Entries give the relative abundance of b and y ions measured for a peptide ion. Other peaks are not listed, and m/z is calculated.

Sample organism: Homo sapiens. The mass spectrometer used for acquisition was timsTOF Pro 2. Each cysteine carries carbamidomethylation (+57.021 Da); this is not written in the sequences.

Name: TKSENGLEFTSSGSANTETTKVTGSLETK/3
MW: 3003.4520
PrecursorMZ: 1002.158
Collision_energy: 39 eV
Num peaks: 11
377.203 83 y3
446.225 45 b4
713.328 32 b14^2
735.388 100 y7
834.457 35 y8
1006.484 37 b9
1063.599 66 y10
1086.009 62 b21^2
1135.543 68 b22^2
1164.647 20 y11
1388.162 32 y27^2

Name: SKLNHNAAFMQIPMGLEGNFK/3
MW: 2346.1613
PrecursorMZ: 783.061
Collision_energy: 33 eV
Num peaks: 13
448.221 62 y8^2
465.246 39 y4
492.257 58 b9^2
496.747 100 y9^2
557.777 99 b10^2
621.806 91 b11^2
678.348 35 b12^2
764.394 33 y7
792.395 17 b14^2
983.506 32 b9
992.487 100 y9
1105.571 16 y10
1355.689 100 b12

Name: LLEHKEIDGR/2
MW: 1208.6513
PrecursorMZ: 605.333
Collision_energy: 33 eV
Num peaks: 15
227.175 53 b2
232.140 8 y2
347.167 23 y3
356.218 15 b3
460.251 25 y4
493.277 22 b4
589.294 55 y5
621.372 30 b5
717.389 100 y6
750.414 25 b6
854.448 38 y7
978.525 21 b8
983.490 43 y8
1035.547 33 b9
1096.575 38 y9

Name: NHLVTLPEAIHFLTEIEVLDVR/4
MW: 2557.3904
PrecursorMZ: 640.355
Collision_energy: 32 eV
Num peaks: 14
251.653 45 y4^2
274.187 64 y2
365.193 54 b3
389.214 81 y3
464.262 13 b4
502.298 40 y4
565.309 35 b5
601.367 48 y5
613.338 100 b11^2
678.393 10 b6
730.409 28 y6
858.459 60 b15^2
892.483 40 y15^2
904.489 40 b8

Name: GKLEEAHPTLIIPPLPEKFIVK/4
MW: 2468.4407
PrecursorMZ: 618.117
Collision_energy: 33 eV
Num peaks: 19
359.265 10 y3
383.198 53 b7^2
430.766 62 y7^2
482.248 41 b9^2
506.334 66 y4
538.790 100 b10^2
557.293 21 b5
584.360 52 y10^2
595.332 79 b11^2
628.330 21 b6
634.429 49 y5
651.874 28 b12^2
763.471 42 y6
765.389 11 b7
860.524 55 y7
963.489 11 b9
1070.661 12 y9
1167.714 24 y10
1189.658 82 b11

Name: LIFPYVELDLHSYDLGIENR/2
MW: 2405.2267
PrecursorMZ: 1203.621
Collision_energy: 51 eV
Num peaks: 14
374.244 39 b3
588.310 42 y5
701.394 80 y6
862.471 28 b7
975.555 29 b8
979.484 32 y8
1066.516 46 y9
1203.575 100 y10
1203.666 49 b10
1316.659 13 y11
1340.725 30 b11
1431.686 36 y12
1544.770 17 y13
1590.820 66 b13

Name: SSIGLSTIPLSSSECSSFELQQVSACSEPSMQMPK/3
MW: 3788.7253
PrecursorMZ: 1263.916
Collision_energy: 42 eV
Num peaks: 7
375.206 82 y3
646.341 33 b7
759.425 31 b8
1034.464 100 y9
1352.564 26 y12
1451.633 92 y13
1516.161 67 y27^2

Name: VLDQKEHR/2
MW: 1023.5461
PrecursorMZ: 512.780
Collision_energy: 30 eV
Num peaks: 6
312.178 34 y2
441.220 38 y3
569.315 100 y4
697.374 63 y5
812.401 77 y6
925.485 15 y7